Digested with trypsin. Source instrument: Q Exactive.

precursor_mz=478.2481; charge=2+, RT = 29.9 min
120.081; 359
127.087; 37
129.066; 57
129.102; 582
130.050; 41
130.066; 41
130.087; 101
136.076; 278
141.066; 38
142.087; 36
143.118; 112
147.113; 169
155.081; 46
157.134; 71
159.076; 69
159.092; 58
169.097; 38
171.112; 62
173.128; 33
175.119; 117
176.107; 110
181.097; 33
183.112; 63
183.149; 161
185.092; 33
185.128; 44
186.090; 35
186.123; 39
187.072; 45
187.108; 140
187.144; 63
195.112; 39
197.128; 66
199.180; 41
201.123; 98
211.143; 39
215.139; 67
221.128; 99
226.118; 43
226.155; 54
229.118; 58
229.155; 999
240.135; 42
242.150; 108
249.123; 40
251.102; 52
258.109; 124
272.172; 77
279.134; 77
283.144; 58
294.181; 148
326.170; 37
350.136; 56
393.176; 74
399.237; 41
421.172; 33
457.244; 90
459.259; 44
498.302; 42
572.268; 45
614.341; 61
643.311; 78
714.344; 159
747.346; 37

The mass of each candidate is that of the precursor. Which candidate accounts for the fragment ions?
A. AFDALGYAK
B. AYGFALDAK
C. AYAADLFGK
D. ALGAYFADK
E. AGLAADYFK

It's E: AGLAADYFK.

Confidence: very high, 99%
Ion assignments: y1 = 147.113, y2 = 294.181, y3 = 457.244, y4 = 572.268, y5 = 643.311, y6 = 714.344, b2 = 129.066, b3 = 242.150, y1-18 = 129.102, y1-17 = 130.087, int(AAD) = 258.109, int(ADY) = 350.136, int(AADY) = 421.172, Imm-F = 120.081, Imm-Y = 136.076